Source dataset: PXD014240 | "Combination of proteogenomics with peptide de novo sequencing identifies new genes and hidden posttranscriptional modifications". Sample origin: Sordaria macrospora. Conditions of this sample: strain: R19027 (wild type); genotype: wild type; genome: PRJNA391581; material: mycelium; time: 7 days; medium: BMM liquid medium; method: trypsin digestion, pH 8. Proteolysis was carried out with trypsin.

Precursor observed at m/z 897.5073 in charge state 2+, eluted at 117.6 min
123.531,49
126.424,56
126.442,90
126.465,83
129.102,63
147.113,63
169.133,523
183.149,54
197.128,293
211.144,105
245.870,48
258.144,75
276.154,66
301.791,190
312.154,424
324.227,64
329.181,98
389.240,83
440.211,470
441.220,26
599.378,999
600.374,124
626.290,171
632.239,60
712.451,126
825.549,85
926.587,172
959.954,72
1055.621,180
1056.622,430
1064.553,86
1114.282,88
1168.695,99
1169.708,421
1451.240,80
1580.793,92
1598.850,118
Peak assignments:
| m/z | ion |
|---|---|
| 599.378 | y(5) |
| 169.133 | a(2) |
| 440.211 | b(4) |
| 312.154 | b(3) |
| 197.128 | b(2) |
| 1055.621 | y(9) |
| 926.587 | y(8) |
| 626.290 | b(5) |
| 712.451 | y(6) |
| 211.144 | internal-LP |
| 1064.553 | b(9)-18 |
| 825.549 | y(7) |
| 389.240 | y(3) |
| 258.144 | y(2)-18 |
| 276.154 | y(2) |
| 324.227 | internal-LLP |
| 147.113 | y(1) |
| 129.102 | y(1)-18 |
| 183.149 | internal-LP-28 |
Peptide call: PVDQWIETLLPLLEK (almost certain)
Mods: none | Formula: C85H136N18O24 | Calculated monoisotopic mass: 1792.9975 Da | Backbone bonds with an ion: 12 of 14 | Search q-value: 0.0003 | Taxon: Sordaria macrospora | Precursor neutral mass: 1793.000 Da | Order not fixed by the main ion series: P1-V2, P11-L12